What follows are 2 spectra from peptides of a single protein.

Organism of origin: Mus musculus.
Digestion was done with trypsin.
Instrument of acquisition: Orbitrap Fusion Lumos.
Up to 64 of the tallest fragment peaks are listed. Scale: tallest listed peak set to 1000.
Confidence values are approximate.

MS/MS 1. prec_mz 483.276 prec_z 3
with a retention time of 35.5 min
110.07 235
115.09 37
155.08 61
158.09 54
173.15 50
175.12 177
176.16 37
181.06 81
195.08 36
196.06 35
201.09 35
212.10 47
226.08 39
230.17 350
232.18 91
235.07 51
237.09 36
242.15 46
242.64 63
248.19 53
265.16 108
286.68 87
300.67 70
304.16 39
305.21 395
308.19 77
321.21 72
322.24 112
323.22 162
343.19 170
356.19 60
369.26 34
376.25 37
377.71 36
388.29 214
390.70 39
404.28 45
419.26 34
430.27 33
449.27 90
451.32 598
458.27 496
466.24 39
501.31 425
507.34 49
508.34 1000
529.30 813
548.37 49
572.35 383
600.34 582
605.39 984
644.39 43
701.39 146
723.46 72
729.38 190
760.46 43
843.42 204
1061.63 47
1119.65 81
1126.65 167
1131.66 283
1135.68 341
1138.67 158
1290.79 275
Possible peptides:
  [TMTpro]-H[Oxidation]AAENPGK[TMTpro]	90%
Peak assignments: y2 508.34, y3 605.39, b2 529.30, y1 451.32, b3 600.34, b1 458.27, a2 501.31, tag ion 305.21, a3 572.35, Imm-H 110.07, b5 843.42, b4 729.38, a4 701.39, b2 2+ 265.16, b3 2+ 300.67, internal PG 155.08, b4-H2O 2+ 356.19, internal NP 212.10, internal AE 201.09, a1 430.27

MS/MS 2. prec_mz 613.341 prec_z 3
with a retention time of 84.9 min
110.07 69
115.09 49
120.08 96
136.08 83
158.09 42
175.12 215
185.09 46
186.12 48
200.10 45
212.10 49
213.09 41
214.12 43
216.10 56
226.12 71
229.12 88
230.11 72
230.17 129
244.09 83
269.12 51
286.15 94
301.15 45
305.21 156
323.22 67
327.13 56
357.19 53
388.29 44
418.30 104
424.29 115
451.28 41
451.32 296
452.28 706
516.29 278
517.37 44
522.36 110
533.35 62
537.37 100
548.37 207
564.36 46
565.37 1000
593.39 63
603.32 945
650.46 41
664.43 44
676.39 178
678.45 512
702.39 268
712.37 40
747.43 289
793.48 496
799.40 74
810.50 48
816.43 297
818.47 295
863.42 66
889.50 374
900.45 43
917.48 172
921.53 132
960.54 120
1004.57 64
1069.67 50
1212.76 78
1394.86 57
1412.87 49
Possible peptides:
  [TMTpro]-FILDQTNVSAAAQR	99%
Peak assignments: b2 565.37, y6 603.32, b1 452.28, b3 678.45, b4 793.48, y8 816.43, y5 516.29, y7 702.39, y1 175.12, y9 917.48, tag ion 305.21, b5 921.53, a1 424.29, a2 537.37, Imm-F 120.08, y2-NH3 286.15, internal LD 229.12, internal DQ 244.09, y8-NH3 799.40, internal QT 230.11, b6-H2O 1004.57, internal TN 216.10, y3-NH3 357.19, internal QT-H2O 212.10, internal NV-CO 186.12, internal NVS 301.15, internal AQ 200.10, internal NV 214.12, y9-NH3 900.45, y1-NH3 158.09, a3 650.46

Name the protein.
Heterogeneous nuclear ribonucleoprotein U (Hnrnpu, Q8VEK3).

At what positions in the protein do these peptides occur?
HAAENPGK (493-500), FILDQTNVSAAAQR (553-566).

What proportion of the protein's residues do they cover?
The protein has 800 residues and they cover 22 of them (3%).